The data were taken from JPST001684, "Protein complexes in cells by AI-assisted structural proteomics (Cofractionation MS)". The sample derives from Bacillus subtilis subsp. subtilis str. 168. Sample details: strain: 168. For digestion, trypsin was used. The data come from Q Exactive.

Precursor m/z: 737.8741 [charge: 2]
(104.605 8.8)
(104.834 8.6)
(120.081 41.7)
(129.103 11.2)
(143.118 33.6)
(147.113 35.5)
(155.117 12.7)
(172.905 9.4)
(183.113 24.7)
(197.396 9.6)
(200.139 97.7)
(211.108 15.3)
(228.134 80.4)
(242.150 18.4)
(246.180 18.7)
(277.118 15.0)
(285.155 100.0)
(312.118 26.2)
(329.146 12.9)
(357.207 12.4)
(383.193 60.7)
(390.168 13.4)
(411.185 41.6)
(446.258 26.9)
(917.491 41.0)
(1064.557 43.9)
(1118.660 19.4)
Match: (pyro)-QEAVFETLQAEVK
Match confidence: 0.99
Molecular formula: C66H103N15O23; Precursor error: -1.0 ppm; Bonds covered: 6 of 12; Species: Bacillus subtilis; Observed mass: 1473.734 Da
Marked peaks: 147.113 is y1, 246.180 is y2, 446.258 is y4, 917.491 is y8, 1064.557 is y9, 312.118 is b3, 411.185 is b4, 129.103 is y1-H2O, 383.193 is a4, 329.146 is internal QAE, 120.081 is imm F